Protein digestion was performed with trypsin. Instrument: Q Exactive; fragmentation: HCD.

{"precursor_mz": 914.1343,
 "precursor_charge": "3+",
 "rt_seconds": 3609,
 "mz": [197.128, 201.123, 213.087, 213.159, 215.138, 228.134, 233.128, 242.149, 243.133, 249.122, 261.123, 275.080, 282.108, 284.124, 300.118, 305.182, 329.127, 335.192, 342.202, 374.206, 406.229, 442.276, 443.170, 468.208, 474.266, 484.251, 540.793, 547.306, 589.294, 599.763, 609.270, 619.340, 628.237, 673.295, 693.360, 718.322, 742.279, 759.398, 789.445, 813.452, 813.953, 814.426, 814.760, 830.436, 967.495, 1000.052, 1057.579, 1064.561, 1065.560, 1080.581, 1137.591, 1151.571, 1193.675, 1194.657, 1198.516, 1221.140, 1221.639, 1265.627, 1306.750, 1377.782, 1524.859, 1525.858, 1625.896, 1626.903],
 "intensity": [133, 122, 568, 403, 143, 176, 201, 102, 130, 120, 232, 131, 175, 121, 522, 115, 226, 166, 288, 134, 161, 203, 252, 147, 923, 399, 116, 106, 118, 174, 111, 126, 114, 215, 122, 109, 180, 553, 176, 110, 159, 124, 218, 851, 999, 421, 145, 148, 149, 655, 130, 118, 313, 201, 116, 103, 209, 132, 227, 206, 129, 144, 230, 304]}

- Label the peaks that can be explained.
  {"197.128": "int IT-H2O", "213.087": "int PD", "215.138": "int IT", "233.128": "int PY-CO", "242.149": "int AGL", "243.133": "int IE", "249.122": "int TF", "261.123": "int PY", "275.080": "int C[Carbamidomethyl]N", "282.108": "b3-H2O", "284.124": "int DPA", "300.118": "b3", "329.127": "int PAC[Carbamidomethyl]", "374.206": "int PYI", "443.170": "int PAC[Carbamidomethyl]N", "468.208": "b5", "474.266": "y4", "484.251": "y9^2", "540.793": "y10^2", "589.294": "y5", "628.237": "b6", "693.360": "int PYITFA", "742.279": "b7", "759.398": "y7", "813.452": "y15^2", "813.953": "y15^2 13C", "814.426": "y22^3", "814.760": "y22^3 13C", "830.436": "y8", "967.495": "y9", "1000.052": "y18^2", "1080.581": "y10", "1198.516": "b11-H2O", "1221.140": "y22^2", "1221.639": "y22^2 13C", "1306.750": "y12", "1377.782": "y13", "1524.859": "y14", "1525.858": "y14 13C", "1625.896": "y15", "1626.903": "y15 13C"}

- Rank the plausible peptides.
  SPDPAC[Carbamidomethyl]NPYITFALILHAGLDGIER
Probability correct: 0.99